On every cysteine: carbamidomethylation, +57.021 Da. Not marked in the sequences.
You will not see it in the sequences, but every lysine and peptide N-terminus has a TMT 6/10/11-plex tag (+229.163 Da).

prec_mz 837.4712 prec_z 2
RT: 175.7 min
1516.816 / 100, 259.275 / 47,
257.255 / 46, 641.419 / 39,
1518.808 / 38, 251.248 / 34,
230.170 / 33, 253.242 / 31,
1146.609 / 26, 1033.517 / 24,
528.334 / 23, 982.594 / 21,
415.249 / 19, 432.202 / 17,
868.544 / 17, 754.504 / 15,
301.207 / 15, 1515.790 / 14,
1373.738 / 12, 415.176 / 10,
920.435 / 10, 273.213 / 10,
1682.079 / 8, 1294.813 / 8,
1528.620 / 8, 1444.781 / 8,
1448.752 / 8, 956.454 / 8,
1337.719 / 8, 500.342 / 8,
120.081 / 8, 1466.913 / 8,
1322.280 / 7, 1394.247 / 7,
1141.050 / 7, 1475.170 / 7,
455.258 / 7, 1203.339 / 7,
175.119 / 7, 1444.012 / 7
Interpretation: ANLLINNIFPCR
ID confidence: 0.99
Could also be: none found
Mods: only the fixed ones; Elemental formula: C72[13C]4H125N20[15N]O19S; Theoretical neutral mass: 1672.9286 Da; Precursor mass error: -0.4 ppm; Cleavages seen: 9 of 11; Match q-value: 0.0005; From protein: Heparan sulfate proteoglycan 2 (Perlecan) (MGAL_10B082162, A0A8B6H9R0)
Peak labels: 175.12: y1 | 432.20: y3 | 920.44: y7 | 1033.52: y8 | 1146.61: y9 | 1373.74: y11 | 301.21: b1 | 415.25: b2 | 528.33: b3 | 641.42: b4 | 754.50: b5 | 868.54: b6 | 982.59: b7 | 415.18: y3-NH3 | 273.21: a1 | 500.34: a3 | 455.26: LINN internal | 120.08: F immonium | 230.17: whole tag

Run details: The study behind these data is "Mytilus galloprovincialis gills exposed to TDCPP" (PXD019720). Organism of origin: Mytilus galloprovincialis. Peptides were produced with trypsin as the protease. Instrument = LTQ Orbitrap Elite.